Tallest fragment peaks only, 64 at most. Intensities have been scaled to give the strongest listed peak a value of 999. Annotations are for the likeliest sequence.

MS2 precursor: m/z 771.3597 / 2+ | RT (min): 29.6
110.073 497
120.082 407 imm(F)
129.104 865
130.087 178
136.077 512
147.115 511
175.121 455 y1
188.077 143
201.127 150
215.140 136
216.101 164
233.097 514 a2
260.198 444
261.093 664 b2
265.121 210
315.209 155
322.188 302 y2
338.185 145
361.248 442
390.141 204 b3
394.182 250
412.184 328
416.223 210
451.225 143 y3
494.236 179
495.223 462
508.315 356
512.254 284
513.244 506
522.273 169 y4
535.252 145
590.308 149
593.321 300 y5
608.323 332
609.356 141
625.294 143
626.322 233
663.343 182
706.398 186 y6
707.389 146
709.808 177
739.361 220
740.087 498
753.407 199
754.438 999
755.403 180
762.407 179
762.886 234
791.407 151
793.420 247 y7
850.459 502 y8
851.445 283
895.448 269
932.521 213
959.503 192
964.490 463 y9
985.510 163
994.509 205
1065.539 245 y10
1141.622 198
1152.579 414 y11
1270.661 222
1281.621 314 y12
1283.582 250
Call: MEESTNGSLAAEFR [99%]
Mods: none | Chemical formula: C63H100N18O25S | Precursor mass error: +14.3 ppm | Bonds covered: 12 of 13 | Neutral mass: 1540.705 Da | Termini: one end was not made by the enzyme | Residues whose order the peaks leave open: M1-E2

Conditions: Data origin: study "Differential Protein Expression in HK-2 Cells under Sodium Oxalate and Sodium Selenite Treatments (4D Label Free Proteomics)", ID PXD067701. The sample comes from Homo sapiens. The sample: strain: HK-2; material: cells. Proteins were subjected to digestion with trypsin. The spectra come from Q Exactive, and fragmentation was by HCD.